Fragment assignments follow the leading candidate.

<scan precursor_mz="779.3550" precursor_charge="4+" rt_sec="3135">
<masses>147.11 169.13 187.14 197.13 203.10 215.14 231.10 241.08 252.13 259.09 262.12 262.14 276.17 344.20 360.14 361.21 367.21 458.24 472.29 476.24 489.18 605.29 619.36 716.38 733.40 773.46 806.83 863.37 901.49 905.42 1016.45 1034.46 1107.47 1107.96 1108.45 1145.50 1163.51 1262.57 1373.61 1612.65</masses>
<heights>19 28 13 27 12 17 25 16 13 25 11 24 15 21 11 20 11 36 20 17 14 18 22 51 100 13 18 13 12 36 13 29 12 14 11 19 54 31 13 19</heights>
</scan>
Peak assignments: y1 at 147.11, int. PV-CO at 169.13, int. PV at 197.13, int. TE-CO at 203.10, int. TE at 231.10, int. EE-H2O at 241.08, int. EE at 259.09, int. FN at 262.12, y2 at 262.14, b2 at 276.17, int. FPV at 344.20, int. TEE at 360.14, y3 at 361.21, b6++ at 367.21, int. PVFN at 458.24, b4 at 472.29, y4 at 476.24, int. TEEE at 489.18, b5 at 619.36, b6-NH3 at 716.38, b6 at 733.40, y13++ at 806.83, y14++ at 863.37, b8 at 901.49, y8 at 905.42, y9-H2O at 1016.45, y9 at 1034.46, y10-H2O at 1145.50, y10 at 1163.51, y11 at 1262.57, y12-NH3 at 1373.61, y13 at 1612.65
Top hit: KFPVFNPATEEELC[+119.0041]QVEEGDKEDVDK
Probability correct: 90%
Theoretical neutral mass: 3113.3845 Da
Bonds covered: 15 of 25
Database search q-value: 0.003
Protein match: Aldehyde dehydrogenase 1A1 (ALDH1A1, P00352)
Location: 37-62
Taxon: Homo sapiens
Order not shown by the fragments: K1-F2, P3-V4, P7-A8, T9-E12, C14-Q15, G19-E22

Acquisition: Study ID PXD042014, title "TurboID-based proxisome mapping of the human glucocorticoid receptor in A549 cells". The sample under study is from Homo sapiens. Conditions of this sample: strain: A549; material: cells; extract: streptavidin pull-down of biotinylated proteins. Enzyme used for proteolysis: trypsin. Acquisition: HCD on Q Exactive HF.